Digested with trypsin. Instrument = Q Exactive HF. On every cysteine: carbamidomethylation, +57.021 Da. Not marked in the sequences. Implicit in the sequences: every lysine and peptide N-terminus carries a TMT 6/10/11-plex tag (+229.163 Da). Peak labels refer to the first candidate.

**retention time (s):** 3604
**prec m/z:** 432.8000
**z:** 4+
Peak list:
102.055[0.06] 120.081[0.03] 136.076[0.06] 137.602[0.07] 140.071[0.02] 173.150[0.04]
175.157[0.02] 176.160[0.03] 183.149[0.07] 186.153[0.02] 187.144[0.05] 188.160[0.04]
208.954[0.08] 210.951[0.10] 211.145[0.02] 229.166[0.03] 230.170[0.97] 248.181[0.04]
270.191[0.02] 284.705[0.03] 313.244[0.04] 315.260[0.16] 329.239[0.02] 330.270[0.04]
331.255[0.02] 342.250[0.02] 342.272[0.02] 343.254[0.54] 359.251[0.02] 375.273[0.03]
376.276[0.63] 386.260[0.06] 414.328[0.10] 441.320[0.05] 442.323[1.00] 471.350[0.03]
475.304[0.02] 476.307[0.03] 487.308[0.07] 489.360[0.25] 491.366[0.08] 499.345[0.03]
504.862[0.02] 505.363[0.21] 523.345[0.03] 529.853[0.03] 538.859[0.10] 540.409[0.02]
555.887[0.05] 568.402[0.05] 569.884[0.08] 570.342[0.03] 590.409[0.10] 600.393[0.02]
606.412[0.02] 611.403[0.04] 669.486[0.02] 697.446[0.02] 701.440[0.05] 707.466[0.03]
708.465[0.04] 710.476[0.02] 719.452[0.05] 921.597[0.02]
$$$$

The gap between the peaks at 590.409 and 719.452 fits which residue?
The gap equals 129.043 and corresponds to glutamate (E), which has a residue mass of 129.043.

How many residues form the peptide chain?
Its length is 9 residues.

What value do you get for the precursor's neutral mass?
By the relation M = (m/z − 1.00728) × 4, M is 1727.171 Da.

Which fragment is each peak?
102.06  immonium E
183.15  int(PL-CO)
211.15  int(PL)
230.17  tag ion
315.26  a1
343.25  b1
359.25  y1-NH3
376.28  y1
414.33  a2
442.32  b2
471.35  y2-H2O
487.31  int(KE)
489.36  y2
505.36  b5^2+
529.85  y5-H2O^2+
538.86  y5^2+
568.40  int(PLK)
569.88  b6^2+
590.41  y3
600.39  int(LKE)
611.40  b7-H2O^2+
697.45  int(PLKE)
701.44  y4-H2O
719.45  y4

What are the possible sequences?
LVPLKETIK (high)

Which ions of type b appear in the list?
b1, b2, b5 and b6.

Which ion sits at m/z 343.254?
Ion b1 is the peak at m/z 343.254: the first residue (L), charge 1+.